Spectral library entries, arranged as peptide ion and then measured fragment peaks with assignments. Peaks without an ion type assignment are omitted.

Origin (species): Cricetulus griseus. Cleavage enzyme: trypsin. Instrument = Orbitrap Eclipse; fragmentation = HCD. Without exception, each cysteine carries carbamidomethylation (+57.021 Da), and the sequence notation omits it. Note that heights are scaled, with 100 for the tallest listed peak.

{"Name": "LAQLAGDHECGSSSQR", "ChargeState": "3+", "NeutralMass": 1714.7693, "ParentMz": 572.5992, "peak_mz": [157.134,175.119,185.129,313.187,524.219,610.243,645.761,693.297,702.303,757.329,757.821,766.336,781.328,801.853,802.353,910.367], "intensity": [32,70,26,38,20,58,100,15,96,15,87,37,22,38,43,17], "annotation": ["a2","y1","b2","b3","y9++","y11++","y12++","y13-H2O++","y13++","y14-H2O++","y14-NH3++","y14++","y7","y15++","y15++ isotope","y8"]}
Chance of being right: 99%

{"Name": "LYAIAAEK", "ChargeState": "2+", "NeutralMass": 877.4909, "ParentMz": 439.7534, "peak_mz": [129.102,130.086,136.076,143.082,147.113,157.134,185.129,201.106,235.108,249.160,256.166,258.145,276.156,277.155,327.203,347.193,418.231,431.238,531.315,602.352,765.415], "intensity": [19,8,95,5,16,9,9,17,5,89,15,11,13,24,9,20,33,9,21,100,34], "annotation": ["y1-H2O","y1-NH3","Imm-Y","int(AA)","y1","int(AI-CO)","int(AI)","y4-NH3++","int(YA)","a2","int(AIA)","y2-H2O","y2","b2","int(AIAA)","y3","y4","precursor-NH3++","y5","y6","y7"]}
Chance of being right: 99%

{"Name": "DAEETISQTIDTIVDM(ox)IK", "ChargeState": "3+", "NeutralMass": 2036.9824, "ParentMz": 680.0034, "peak_mz": [159.076,187.071,187.144,201.123,213.087,215.139,216.097,217.081,229.118,231.098,259.092,288.119,299.135,312.155,316.114,317.145,330.166,342.129,343.234,360.140,362.138,407.232,430.231,445.156,522.260,528.194,546.205,557.330,621.328,641.278,659.289,670.415,728.308,734.412,746.322,771.461,835.460,874.380,886.489,932.475,950.487,957.417,975.427,999.574,1045.553,1063.572,1070.502,1164.619,1304.579,1361.701], "intensity": [38,45,21,8,6,7,15,6,9,5,13,7,9,8,27,9,10,10,4,7,6,8,5,14,38,30,15,19,97,35,16,6,6,32,6,10,37,5,29,14,100,23,14,6,4,17,5,17,5,5], "annotation": ["a2","b2","int(TI-CO)","int(IS)","int(ET-H2O)","int(TI)","int(SQ)","int(DT)","int(ID)","int(ET)","int(EE)","a3","int(SQT-H2O)","int(TID-H2O)","b3","int(SQT)","int(TID)","int(EET-H2O)","y3-CH4SO","int(EET)","int(VDM(ox))","y3","int(TISQ)","b4","y4","b5-H2O","b5","y5-CH4SO","y5","b6-H2O","b6","y6-CH4SO","b7-H2O","y6","b7","y7-CH4SO","y7","b8","y8-CH4SO","y8-H2O","y8","b9-H2O","b9","y9-CH4SO","y9-H2O","y9","b10-H2O","y10","b12","y12-H2O"]}
Chance of being right: 99%

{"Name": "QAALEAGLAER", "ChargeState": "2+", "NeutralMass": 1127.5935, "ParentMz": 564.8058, "peak_mz": [172.108,175.119,182.093,200.103,253.130,271.140,304.162,367.198,375.199,545.305,555.800,616.342,745.385,858.469,929.506,1000.545], "intensity": [13,30,10,21,7,16,7,13,21,32,100,56,56,28,42,6], "annotation": ["a2","y1","b2-H2O","b2","b3-H2O","b3","y2","b4-NH3","y3","y5","precursor-H2O++","y6","y7","y8","y9","y10"]}
Chance of being right: 99%